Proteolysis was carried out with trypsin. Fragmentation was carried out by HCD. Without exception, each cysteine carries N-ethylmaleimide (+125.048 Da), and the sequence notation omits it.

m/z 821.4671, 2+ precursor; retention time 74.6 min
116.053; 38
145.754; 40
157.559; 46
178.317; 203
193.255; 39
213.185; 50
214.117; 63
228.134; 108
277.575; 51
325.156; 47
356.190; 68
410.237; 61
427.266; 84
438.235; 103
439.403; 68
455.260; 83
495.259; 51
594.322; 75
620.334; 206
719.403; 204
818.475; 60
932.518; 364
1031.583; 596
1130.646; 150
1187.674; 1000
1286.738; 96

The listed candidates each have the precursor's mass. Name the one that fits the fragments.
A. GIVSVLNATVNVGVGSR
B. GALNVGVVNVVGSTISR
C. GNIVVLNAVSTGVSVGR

Answer: B (GALNVGVVNVVGSTISR). Looking at matched b and y ions, we get 0 for A, 10 for B and 1 for C.

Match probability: 99%
Fragment assignments:
214.117	int. NV
228.134	int. LN
356.190	b4
427.266	a5
438.235	b5-NH3
455.260	b5
495.259	b6-NH3
594.322	b7-NH3
620.334	y6
719.403	y7
818.475	y8
932.518	y9
1031.583	y10
1130.646	y11
1187.674	y12
1286.738	y13